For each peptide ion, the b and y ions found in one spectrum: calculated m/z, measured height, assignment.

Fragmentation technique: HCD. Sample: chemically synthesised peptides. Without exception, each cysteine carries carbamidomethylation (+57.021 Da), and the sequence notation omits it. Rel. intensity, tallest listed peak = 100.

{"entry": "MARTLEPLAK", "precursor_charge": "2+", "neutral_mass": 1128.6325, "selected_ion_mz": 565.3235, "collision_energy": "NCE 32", "peak_mz": [147.113, 203.085, 218.150, 287.163, 331.234, 351.684, 359.186, 400.210, 428.287, 456.752, 460.234, 464.285, 492.271, 499.803, 557.329, 573.318, 670.413, 702.360, 771.461, 799.413, 912.497, 927.562, 983.534, 998.599], "intensity": [50, 3, 59, 1, 4, 11, 5, 69, 36, 7, 2, 1, 6, 1, 3, 11, 2, 100, 4, 6, 53, 1, 41, 1], "ion": ["y1", "b2", "y2", "b5++", "y3", "b6++", "b3", "b7++", "y4", "b8++", "b4", "y8++", "b9++", "y9++", "y5", "b5", "y6", "b6", "y7", "b7", "b8", "y8", "b9", "y9"]}

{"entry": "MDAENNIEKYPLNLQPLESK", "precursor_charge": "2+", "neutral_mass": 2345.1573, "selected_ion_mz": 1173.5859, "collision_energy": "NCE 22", "peak_mz": [234.145, 363.187, 476.271, 573.324, 701.383, 788.324, 814.467, 893.491, 917.367, 928.510, 950.512, 992.496, 1045.462, 1050.552, 1057.017, 1100.533, 1138.647, 1208.525, 1301.710, 1429.805, 1558.848, 1645.789, 1773.848], "intensity": [11, 6, 6, 100, 12, 15, 10, 6, 9, 9, 14, 8, 22, 90, 21, 8, 88, 68, 33, 15, 11, 8, 35], "ion": ["y2", "y3", "y4", "y5", "y6", "b7", "y7", "y15++", "b8", "y8", "y16++", "b17++", "b9", "y18++", "b18++", "b19++", "y10", "b10", "y11", "y12", "y13", "b14", "b15"]}

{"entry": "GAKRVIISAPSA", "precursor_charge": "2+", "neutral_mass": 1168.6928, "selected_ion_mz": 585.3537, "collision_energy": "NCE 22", "peak_mz": [129.066, 177.087, 274.140, 345.177, 369.753, 413.262, 413.269, 432.209, 448.787, 457.277, 497.314, 512.330, 521.324, 540.830, 545.293, 625.414, 658.377, 738.498, 825.531, 896.568], "intensity": [1, 1, 100, 10, 1, 1, 1, 7, 11, 1, 21, 1, 1, 26, 5, 8, 1, 14, 5, 56], "ion": ["b2", "y2", "y3", "y4", "b7++", "b4", "b8++", "y5", "b9++", "y9++", "b10++", "b5", "y10++", "b11++", "y6", "b6", "y7", "b7", "b8", "b9"]}

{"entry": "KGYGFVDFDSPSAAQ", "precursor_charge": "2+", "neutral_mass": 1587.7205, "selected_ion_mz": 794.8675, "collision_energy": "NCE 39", "peak_mz": [147.076, 186.124, 218.114, 289.151, 349.187, 376.183, 384.190, 406.208, 473.235, 515.237, 553.277, 558.753, 560.267, 652.345, 767.372, 914.441, 1029.468, 1116.500, 1300.584], "intensity": [100, 2, 35, 3, 6, 1, 1, 4, 8, 1, 15, 1, 1, 19, 23, 8, 16, 13, 1], "ion": ["y1", "b2", "y2", "y3", "b3", "y4", "b7++", "b4", "y5", "b9++", "b5", "b10++", "y6", "b6", "b7", "b8", "b9", "b10", "b12"]}